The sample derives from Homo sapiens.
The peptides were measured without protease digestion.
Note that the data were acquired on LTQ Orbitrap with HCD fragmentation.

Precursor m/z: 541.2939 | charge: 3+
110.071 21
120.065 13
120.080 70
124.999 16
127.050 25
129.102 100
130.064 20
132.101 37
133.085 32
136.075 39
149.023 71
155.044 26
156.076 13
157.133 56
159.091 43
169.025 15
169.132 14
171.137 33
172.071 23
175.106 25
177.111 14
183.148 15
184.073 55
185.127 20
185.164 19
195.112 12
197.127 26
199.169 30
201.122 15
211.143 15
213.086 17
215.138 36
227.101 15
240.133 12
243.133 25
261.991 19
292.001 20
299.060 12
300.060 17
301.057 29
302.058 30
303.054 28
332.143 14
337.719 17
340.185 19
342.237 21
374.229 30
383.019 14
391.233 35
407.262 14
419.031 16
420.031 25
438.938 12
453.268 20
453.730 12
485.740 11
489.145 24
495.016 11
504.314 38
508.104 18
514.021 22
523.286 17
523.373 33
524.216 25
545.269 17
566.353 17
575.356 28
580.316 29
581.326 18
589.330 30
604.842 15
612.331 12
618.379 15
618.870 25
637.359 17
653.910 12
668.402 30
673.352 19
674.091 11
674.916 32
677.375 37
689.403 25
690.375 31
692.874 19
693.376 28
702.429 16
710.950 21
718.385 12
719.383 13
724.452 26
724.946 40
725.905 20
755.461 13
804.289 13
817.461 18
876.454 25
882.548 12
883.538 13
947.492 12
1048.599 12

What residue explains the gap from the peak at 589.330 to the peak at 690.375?
Gap of 101.045 observed, consistent with residue mass 101.048 for threonine (T).

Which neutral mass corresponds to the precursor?
M = (m/z − 1.00728) × 3 = 1620.860 Da.

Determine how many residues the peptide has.
Residues: 16.

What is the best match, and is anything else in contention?
GNPPPVIAWTKGGSQL 99%

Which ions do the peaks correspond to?
132.101 is y1, 155.044 is b2-NH3, 159.091 is Imm-W, 172.071 is b2, 243.133 is y2-NH3, 545.269 is b6-NH3, 581.326 is b11++, 589.330 is y6, 673.352 is y7-NH3, 677.375 is y13++, 690.375 is y7, 725.905 is y14++, 876.454 is y8, 947.492 is y9

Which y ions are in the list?
y1, y6, y7, y8, y9, y13 and y14.

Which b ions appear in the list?
b2 and b11.